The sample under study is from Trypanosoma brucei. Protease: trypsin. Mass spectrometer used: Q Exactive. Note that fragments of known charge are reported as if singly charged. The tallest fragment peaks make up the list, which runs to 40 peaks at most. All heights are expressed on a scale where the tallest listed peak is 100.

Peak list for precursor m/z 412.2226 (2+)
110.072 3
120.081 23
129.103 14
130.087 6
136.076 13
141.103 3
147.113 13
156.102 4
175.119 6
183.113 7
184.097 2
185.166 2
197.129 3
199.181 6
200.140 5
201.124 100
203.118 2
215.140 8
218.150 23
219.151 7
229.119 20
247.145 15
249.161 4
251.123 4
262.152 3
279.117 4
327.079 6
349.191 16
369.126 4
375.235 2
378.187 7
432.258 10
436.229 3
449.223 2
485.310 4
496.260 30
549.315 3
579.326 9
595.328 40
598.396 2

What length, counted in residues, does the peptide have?
The peptide has 7 residues.

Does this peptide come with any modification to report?
Negative.

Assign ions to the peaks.
147.113 is y1 | 218.150 is y2 | 349.191 is y3 | 496.260 is y4 | 595.328 is y5 | 229.119 is b2 | 129.103 is y1-H2O | 130.087 is y1-NH3 | 200.140 is y2-H2O | 201.124 is a2 | 219.151 is int VF-CO | 247.145 is int VF | 251.123 is int FM-CO | 279.117 is int FM | 378.187 is int VFM | 449.223 is int VFMA | 120.081 is imm(F)

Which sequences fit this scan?
1. DLVFMAK: confident, 99%

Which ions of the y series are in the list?
y1, y2, y3, y4 and y5.

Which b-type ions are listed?
b2.